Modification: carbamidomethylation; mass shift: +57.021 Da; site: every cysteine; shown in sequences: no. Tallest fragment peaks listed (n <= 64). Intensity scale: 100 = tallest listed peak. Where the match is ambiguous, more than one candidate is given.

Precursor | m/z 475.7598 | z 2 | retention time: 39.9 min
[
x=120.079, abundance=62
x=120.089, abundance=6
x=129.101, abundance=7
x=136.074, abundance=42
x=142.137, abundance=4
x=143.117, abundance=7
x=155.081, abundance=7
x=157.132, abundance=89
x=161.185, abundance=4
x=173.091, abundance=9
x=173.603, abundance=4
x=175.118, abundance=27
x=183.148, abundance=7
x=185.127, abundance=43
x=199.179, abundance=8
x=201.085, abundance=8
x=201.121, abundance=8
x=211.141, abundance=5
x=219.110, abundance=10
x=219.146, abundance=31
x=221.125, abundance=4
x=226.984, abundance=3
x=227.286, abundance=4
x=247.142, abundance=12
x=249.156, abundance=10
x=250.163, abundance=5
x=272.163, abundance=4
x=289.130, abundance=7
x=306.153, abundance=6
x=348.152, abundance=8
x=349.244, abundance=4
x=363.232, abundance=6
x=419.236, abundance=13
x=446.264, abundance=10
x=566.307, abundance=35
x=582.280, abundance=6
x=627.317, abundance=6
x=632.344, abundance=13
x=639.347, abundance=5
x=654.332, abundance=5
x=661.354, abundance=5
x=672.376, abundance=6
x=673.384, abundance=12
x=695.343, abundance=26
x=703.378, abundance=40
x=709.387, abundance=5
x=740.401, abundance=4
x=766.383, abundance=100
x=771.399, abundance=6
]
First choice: ALAEFIMR
ID confidence: 0.99
Alternative assignments: none close
Mods: none; Elemental formula: C43H71N11O11S; Calculated monoisotopic mass: 949.5055 Da; Error: -0.5 ppm; Share of listed intensity explained: 57%; Cleavages seen: 6 of 7; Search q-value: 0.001; Neutral mass: 949.505 Da; Residues whose order the peaks leave open: A1-L2
Marked peaks: {"120.079": "immonium F", "157.132": "a2", "173.091": "internal AE-CO", "175.118": "y1", "185.127": "b2", "201.085": "internal AE", "289.130": "y2-NH3", "306.153": "y2", "348.152": "internal AEF", "419.236": "y3", "566.307": "y4", "695.343": "y5", "766.383": "y6"}

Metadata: Protease used: trypsin. The fragmentation method was HCD, and the measurements were made on Orbitrap Exploris 480.